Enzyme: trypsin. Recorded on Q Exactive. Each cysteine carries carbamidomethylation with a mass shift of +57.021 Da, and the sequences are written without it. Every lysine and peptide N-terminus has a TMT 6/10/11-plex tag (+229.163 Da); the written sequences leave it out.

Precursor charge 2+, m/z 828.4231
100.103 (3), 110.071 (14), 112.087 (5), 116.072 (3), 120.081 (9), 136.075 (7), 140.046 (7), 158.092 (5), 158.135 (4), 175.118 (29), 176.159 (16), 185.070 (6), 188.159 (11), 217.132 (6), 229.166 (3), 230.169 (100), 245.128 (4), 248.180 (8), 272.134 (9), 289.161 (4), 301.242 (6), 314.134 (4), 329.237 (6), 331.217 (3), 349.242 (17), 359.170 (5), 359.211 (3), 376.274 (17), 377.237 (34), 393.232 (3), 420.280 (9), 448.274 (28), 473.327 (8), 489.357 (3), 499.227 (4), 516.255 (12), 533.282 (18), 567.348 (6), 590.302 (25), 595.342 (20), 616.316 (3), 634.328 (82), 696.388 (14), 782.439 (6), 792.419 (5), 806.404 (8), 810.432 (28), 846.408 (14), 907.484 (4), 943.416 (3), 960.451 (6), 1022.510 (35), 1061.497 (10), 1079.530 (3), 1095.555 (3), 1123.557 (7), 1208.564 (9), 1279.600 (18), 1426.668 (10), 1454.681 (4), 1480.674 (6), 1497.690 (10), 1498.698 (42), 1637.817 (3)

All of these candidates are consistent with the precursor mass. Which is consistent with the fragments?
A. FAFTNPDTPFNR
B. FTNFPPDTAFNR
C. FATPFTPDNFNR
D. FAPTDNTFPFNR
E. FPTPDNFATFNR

Option A. The b and y ions that match come to 17 for A, 4 for B, 6 for C, 8 for D and 4 for E.

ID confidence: very high
Peak identities:
230.169  whole tag
634.328  y5
1022.510  b7
377.237  b1
175.118  y1
810.432  b5
448.274  b2
595.342  b3
1279.600  y11
533.282  y4
349.242  a1
846.408  y7
696.388  b4
516.255  y4-NH3
1061.497  y9
120.081  immonium F
272.134  y2-NH3
1208.564  y10
420.280  a2
1123.557  b8
782.439  a5
567.348  a3
960.451  y8
217.132  internal PF-CO
792.419  b5-H2O
112.087  immonium R-NH3
359.170  internal PFN
158.092  y1-NH3
245.128  internal PF
907.484  b6
289.161  y2
314.134  internal PDT
616.316  y5-H2O
943.416  y8-NH3